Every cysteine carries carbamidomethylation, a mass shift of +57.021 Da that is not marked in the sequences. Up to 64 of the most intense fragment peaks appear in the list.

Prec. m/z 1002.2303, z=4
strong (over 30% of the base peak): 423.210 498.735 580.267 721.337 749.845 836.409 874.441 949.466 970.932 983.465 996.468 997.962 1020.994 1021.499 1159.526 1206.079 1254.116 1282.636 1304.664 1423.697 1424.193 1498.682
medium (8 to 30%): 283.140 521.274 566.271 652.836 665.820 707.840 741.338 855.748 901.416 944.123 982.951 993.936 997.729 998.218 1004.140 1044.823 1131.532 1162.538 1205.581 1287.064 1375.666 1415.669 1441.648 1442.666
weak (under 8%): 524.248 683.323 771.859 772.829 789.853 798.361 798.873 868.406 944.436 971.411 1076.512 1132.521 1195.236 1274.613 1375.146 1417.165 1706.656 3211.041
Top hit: RHEPYGQQYPGQGPPSGQPPYGGHQPGLYPQQPNYK at M+1
Confidence: high
Calculated monoisotopic mass: 4003.8779 Da | Species: Homo sapiens | Precursor neutral mass: 4004.892 Da (M+1 peak) | Stretches of unproven order: R1-E3, G6-Q7, G11-Q12, P15-Q18, P19-H24, P26-Y29, P30-Q32, P33-K36
Ions assigned: 521.274: y4; 874.441: y7; 1304.664: y11; 652.836: y11++; 1020.994: y18++; 1205.581: y22++; 1254.116: y23++; 836.409: y23+++; 1282.636: y24++; 1375.146: y26++; 1423.697: y27++; 949.466: y27+++; 1162.538: y32+++; 423.210: b3; 683.323: b5; 868.406: b7; 996.468: b8; 498.735: b8++; 1159.526: b9; 580.267: b9++; 1441.648: b12; 721.337: b12++; 1498.682: b13; 749.845: b13++; 798.361: b14++; 982.951: b18++; 1287.064: b24++; 1415.669: y12-NH3; 1076.512: y19-NH3++; 741.338: b13-NH3++; 789.853: b14-NH3++; 1131.532: a9; 997.729: precursor-NH3++++; 283.140: internal PGQ; 1021.499: y18++ iso1; 1206.079: y22++ iso1; 1424.193: y27++ iso1

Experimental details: Sample organism: Homo sapiens. Sample details: strain: U2OS; treatment: hydroxyurea; time: 24 h; extract: His10-SUMO-2 conjugate purification (denaturing). Cleaved with trypsin. MS2 fragmentation method: HCD.